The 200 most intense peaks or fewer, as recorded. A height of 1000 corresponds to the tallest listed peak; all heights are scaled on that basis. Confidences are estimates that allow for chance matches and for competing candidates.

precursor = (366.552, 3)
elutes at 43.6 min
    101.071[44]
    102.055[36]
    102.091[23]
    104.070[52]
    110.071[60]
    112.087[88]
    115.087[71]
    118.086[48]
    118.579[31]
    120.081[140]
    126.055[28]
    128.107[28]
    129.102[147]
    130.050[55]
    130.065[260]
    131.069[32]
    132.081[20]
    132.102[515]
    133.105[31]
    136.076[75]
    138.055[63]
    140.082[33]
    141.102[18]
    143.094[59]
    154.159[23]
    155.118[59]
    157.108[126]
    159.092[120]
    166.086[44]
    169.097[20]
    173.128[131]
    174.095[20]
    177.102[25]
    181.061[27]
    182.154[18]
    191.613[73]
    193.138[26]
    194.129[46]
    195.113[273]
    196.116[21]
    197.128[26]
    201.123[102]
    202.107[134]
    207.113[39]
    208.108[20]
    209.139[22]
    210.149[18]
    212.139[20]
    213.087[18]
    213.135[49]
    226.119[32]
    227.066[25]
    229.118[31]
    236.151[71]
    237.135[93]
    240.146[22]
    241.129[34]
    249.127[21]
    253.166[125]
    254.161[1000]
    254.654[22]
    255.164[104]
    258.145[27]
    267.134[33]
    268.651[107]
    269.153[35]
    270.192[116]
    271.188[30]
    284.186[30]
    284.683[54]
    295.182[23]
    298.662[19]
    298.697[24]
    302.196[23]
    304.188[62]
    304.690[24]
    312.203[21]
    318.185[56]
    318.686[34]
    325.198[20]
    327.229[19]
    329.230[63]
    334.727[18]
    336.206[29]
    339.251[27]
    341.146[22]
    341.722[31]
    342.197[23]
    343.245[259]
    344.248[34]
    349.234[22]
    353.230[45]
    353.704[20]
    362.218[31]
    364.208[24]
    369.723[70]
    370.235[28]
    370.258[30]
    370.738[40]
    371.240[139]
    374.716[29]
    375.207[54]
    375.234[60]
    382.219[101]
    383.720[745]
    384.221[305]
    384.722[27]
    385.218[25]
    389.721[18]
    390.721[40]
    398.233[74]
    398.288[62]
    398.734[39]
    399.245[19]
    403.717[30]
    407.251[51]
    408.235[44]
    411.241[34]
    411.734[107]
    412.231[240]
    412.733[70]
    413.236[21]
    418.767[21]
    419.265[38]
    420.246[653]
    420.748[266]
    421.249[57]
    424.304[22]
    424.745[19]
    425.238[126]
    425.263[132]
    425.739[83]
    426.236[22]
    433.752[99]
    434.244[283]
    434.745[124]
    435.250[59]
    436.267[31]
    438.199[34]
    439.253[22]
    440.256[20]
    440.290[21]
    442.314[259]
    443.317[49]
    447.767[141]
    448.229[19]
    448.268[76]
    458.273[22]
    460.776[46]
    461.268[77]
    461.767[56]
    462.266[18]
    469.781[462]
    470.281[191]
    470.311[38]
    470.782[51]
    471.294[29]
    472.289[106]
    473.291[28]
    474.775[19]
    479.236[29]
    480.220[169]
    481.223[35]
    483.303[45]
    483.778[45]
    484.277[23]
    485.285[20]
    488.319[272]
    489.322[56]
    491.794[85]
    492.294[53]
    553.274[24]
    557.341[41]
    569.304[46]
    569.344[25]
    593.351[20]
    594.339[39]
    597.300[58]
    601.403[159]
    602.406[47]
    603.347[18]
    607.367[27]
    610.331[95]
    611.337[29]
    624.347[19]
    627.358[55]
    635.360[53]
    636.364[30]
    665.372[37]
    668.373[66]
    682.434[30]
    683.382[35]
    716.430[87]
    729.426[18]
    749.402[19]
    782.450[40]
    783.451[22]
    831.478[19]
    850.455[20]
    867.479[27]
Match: RPQDIRTVL
Conf.: very high, 99%
Modified residues: none | Theoretical neutral mass: 1096.6353 Da | Intensity explained: 37% | Backbone bonds with an ion: 7 of 8 | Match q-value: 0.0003
Interpreted peaks: 101.071 imm Q, 112.087 imm R-NH3, 118.579 b2-H2O++, 132.102 y1, 133.105 y1 isotope, 191.613 b3++, 236.151 b2-H2O, 237.135 b2-NH3, 249.127 b4++, 254.161 b2, 255.164 b2 isotope, 341.146 int. PQD, 353.230 int. IRT-H2O, 364.208 b3-H2O, 371.240 int. IRT, 374.716 b6-H2O++, 375.207 b6-NH3++, 382.219 b3, 383.720 b6++, 384.221 b6++ isotope, 384.722 b6++ 2nd isotope, 385.218 int. DIR, 425.238 b7-H2O++, 425.739 b7-H2O++ isotope, 426.236 b7-H2O++ 2nd isotope, 434.244 b7++, 434.745 b7++ isotope, 435.250 b7++ 2nd isotope, 470.311 y4-H2O, 471.294 y4-NH3, 474.775 b8-H2O++, 479.236 b4-H2O, 480.220 b4-NH3, 481.223 b4-NH3 isotope, 483.778 b8++, 484.277 b8++ isotope, 488.319 y4, 489.322 y4 isotope, 601.403 y5, 602.406 y5 isotope, 610.331 b5, 611.337 b5 isotope, 716.430 y6, 749.402 b6-NH3, 850.455 b7-NH3, 867.479 b7

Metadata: The biological material was derived from Homo sapiens. The sample: clinical group: metastatic ovarian cancer; extract: HLA class I immunopeptidome. No protease was added before measurement. Spectra were acquired by HCD fragmentation; the instrument was Orbitrap Eclipse.